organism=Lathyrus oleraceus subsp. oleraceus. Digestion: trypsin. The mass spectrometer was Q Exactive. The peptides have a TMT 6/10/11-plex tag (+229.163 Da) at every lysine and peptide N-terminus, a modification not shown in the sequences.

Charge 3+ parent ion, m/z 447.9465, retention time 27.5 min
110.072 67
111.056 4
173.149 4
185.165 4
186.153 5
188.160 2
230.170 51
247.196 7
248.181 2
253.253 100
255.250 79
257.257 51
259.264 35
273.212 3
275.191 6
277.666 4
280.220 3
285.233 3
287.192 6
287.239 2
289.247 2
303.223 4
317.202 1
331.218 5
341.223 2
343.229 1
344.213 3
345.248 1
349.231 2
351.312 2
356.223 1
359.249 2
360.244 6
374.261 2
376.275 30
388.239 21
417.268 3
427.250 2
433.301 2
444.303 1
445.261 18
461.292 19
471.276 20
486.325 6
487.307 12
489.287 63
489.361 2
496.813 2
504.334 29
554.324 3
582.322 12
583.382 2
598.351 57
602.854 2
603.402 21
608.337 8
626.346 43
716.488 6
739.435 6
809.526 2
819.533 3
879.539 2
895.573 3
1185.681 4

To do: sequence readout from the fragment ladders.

For precursor m/z 447.9465 and charge 3+: neutral mass 1340.818 Da.

y-ion series, C-terminus onward, starting at 19.018 (water plus a proton):
y1 376.275: +357.257 = K(+229.16)
y2 504.334: +128.059 = Q
y3 603.402: +99.068 = V
y4 716.488: +113.086 = L/I
Remainder from the last y ion to MH+: 625.34 = an unread stretch

In the b series, reading runs from the N-terminus and begins at a proton (1.007):
b1 287.192: +286.185 = G with the terminal +229.16
b2 388.239: +101.047 = T
b3 489.287: +101.048 = T
b4 626.346: +137.059 = H
b5 739.435: +113.089 = L/I
Going from the last b ion to the whole peptide (MH+ minus water): 584.38 = an unread stretch

Result: GTTHLVQK, 1340.818 Da (calculated). Note that the steps do not separate L from I.

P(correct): 0.99
Ions assigned: 110.072 imm(H), 230.170 intact tag, 287.192 b1, 359.249 y1-NH3, 360.244 a2, 376.275 y1, 388.239 b2, 461.292 a3, 471.276 b3-H2O, 486.325 y2-H2O, 487.307 y2-NH3, 489.287 b3, 504.334 y2, 598.351 a4, 603.402 y3, 608.337 b4-H2O, 626.346 b4, 716.488 y4, 739.435 b5